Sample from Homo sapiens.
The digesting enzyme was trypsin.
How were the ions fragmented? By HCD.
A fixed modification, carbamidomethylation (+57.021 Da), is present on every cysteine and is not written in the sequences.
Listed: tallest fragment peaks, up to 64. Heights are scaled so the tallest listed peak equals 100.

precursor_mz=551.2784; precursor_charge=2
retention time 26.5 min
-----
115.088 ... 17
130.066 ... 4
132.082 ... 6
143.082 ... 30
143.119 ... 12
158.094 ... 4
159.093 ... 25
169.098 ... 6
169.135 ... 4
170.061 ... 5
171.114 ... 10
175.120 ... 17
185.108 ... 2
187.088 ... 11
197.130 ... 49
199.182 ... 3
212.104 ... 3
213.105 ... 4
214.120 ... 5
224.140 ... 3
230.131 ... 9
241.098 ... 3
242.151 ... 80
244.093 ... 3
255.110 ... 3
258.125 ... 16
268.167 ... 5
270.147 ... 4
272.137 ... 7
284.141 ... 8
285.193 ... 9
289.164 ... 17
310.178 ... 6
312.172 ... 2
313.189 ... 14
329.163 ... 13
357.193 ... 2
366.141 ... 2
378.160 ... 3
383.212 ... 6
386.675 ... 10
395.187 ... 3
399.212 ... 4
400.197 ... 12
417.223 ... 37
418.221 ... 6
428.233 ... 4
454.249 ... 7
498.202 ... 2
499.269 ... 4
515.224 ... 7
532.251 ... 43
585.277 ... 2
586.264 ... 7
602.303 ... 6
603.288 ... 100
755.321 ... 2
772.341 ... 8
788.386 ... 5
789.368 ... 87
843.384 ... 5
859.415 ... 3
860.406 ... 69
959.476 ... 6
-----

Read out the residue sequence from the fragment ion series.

The uncharged mass of the precursor at m/z 551.2784 (2+) is 1100.542 Da.

Reading from the C-terminal end, the y series starts at water plus a proton (19.018):
y1 175.120: +156.102 = R
y2 289.164: +114.044 = N
y3 417.223: +128.059 = Q
y4 532.251: +115.028 = a gap consistent with D
y5 603.288: +71.037 = A
y6 789.368: +186.080 = W
y7 860.406: +71.038 = A
y8 959.476: +99.070 = V
What is left from the last y ion to MH+: 142.07 = a gap consistent with A + A

Start at 1.007 (a proton) and follow the b series from the N-terminus:
b2 143.082: +142.075 = a gap consistent with A + A
b3 242.151: +99.069 = V
b4 313.189: +71.038 = A
b5 499.269: +186.080 = W

Reading, N- to C-terminus: [142.075]VAWA[115.028]QNR (unresolved stretches are given as masses).

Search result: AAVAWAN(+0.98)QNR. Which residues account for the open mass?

The gap of 142.075 is AA, calculated 142.074.
The gap of 115.028 is N(+0.98), calculated 115.027.
The peptide's calculated mass is 1100.536 Da.

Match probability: 0.98
Assignments: 175.120 y1, 289.164 y2, 417.223 y3, 532.251 y4, 603.288 y5, 789.368 y6, 395.187 y6++, 860.406 y7, 959.476 y8, 143.082 b2, 242.151 b3, 313.189 b4, 499.269 b5, 158.094 y1-NH3, 272.137 y2-NH3, 399.212 y3-H2O, 400.197 y3-NH3, 515.224 y4-NH3, 586.264 y5-NH3, 772.341 y6-NH3, 386.675 y6-NH3++, 843.384 y7-NH3, 224.140 b3-H2O, 115.088 a2, 285.193 a4, 143.119 internal AV-CO, 171.114 internal AV, 230.131 internal AW-CO, 244.093 internal N(+0.98)Q, 258.125 internal AW, 329.163 internal AWA, 357.193 internal VAW, 428.233 internal AVAW, 159.093 immonium W